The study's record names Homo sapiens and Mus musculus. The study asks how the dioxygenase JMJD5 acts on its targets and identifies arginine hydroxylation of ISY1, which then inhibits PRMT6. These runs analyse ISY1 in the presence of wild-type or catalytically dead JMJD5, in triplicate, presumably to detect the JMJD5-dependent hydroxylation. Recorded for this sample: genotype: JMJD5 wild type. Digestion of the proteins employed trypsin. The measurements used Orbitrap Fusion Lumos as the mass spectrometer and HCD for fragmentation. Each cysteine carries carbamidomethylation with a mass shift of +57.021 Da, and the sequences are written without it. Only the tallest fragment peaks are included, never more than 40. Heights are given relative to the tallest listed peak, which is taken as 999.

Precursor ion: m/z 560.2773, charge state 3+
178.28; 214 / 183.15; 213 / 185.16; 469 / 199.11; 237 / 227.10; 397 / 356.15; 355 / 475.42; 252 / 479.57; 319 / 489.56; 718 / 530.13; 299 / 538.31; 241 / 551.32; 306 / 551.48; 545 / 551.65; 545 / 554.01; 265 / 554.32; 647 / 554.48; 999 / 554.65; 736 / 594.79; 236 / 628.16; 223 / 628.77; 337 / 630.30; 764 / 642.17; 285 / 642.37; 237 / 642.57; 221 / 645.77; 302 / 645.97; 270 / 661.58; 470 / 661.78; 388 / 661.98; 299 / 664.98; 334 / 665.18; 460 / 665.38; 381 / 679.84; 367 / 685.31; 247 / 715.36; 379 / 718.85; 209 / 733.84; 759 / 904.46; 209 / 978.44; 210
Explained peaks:
- 185.16: a2
- 489.56: y13(3+)
- 628.77: y11(2+)
- 685.31: y12(2+)
- 733.84: y13(2+)
- 978.44: y9
Top candidate: LVPLDYGEDDKN(+0.98)ATK, probability 80%; anything else, probability 20%
Precursor neutral mass: 1677.810 Da